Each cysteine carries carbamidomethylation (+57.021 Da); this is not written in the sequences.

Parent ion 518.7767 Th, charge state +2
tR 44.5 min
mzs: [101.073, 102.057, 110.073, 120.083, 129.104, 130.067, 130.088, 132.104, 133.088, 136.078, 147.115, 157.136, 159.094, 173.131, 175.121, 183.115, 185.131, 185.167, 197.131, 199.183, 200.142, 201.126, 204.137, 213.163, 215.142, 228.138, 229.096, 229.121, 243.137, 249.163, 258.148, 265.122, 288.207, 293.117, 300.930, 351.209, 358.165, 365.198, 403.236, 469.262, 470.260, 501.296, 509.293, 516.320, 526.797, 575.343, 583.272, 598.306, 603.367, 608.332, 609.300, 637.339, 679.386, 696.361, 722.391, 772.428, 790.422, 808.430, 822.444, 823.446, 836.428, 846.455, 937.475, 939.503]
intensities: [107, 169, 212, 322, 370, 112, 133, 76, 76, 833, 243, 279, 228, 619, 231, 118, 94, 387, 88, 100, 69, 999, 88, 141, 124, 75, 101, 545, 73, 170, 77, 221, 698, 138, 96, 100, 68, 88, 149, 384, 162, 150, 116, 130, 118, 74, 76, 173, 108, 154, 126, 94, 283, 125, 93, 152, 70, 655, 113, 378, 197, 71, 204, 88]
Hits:
- VEEYLDLR [0.99]
Mods: none | Monoisotopic mass: 1035.5237 Da | Explained intensity: 38% | Cleavages seen: 7 of 7 | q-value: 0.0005 | Taxon: Carnobacterium maltaromaticum | Neutral mass: 1035.539 Da | Residues whose order the peaks leave open: none
Annotation: 102.057: Imm-E | 136.078: Imm-Y | 175.121: y1 | 201.126: a2 | 229.121: b2 | 288.207: y2 | 358.165: b3 | 403.236: y3 | 516.320: y4 | 679.386: y5 | 790.422: y6-H2O | 808.430: y6 | 937.475: y7

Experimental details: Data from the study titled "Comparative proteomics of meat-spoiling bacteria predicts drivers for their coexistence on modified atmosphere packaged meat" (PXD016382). Sample conditions: material: bacterial cells; medium: meat simulation medium; time: exponential growth phase. Digestion: trypsin. Tandem mass spectra were obtained on Q Exactive HF-X by means of HCD fragmentation.